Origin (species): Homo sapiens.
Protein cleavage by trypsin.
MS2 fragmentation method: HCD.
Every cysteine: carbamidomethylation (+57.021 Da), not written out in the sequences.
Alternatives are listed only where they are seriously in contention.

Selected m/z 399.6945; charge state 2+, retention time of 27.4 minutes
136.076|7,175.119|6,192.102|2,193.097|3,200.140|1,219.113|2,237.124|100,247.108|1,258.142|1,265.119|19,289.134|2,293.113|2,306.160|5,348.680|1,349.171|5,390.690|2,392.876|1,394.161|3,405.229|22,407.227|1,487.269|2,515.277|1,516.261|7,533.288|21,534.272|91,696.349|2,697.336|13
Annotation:
* 175.119 = y1
* 306.160 = y2
* 405.229 = y3
* 534.272 = y4
* 697.336 = y5
* 349.171 = y5^2
* 265.119 = b2
* 394.161 = b3
* 289.134 = y2-17
* 516.261 = y4-18
* 247.108 = b2-18
* 237.124 = a2
* 390.690 = precursor-18^2
* 293.113 = internal YQ[Deamidated]
* 136.076 = immonium Y
Rank 1: TYQ[Deamidated]VMR, 0.99
Mods: deamidation on Q3 | Chemical formula: C34H55N9O11S | Mass error: +0.3 ppm | Matched intensity: 88% | Cleavages seen: 5 of 5 | Taxon: Homo sapiens | Order not fixed by the main ion series: none